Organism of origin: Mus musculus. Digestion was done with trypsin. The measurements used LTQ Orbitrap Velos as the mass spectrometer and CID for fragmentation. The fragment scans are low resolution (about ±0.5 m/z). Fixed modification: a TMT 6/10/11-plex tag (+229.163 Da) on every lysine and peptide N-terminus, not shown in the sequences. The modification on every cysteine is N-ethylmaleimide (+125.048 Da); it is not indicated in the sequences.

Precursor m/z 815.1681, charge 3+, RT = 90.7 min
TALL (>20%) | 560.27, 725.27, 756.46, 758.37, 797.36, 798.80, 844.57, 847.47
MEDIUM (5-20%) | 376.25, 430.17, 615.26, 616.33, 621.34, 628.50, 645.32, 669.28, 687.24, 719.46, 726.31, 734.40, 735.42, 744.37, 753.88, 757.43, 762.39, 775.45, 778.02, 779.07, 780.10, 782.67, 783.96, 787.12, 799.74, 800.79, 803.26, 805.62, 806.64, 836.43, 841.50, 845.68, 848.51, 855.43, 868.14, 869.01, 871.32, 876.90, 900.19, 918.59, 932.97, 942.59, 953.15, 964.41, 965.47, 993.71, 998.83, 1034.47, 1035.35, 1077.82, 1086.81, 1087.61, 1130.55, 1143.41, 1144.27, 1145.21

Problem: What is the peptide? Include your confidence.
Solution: DLYLIPLSAKDPVPSK
Confidence in the match: 99%

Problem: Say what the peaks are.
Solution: {"b11++": 844.57, "y5": 756.46, "y11++": 798.80, "y3": 560.27, "b5": 847.47, "b13++": 942.59, "b4": 734.40, "b10++": 787.12, "b15++": 1034.47, "y5 isotope": 757.43, "y14++": 993.71, "b3": 621.34, "b5 isotope": 848.51, "b10-H2O++": 778.02, "y6": 871.32, "y1": 376.25, "y12++": 855.43, "b4 isotope": 735.42, "a2": 430.17}

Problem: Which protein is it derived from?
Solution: Death-inducer obliterator 1 (Dido1, Q8C9B9), residues 1153 to 1168.

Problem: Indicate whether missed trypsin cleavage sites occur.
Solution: Yes: after K10 (1 in all).

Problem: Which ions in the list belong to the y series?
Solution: y1, y3, y5, y6, y11, y12 and y14.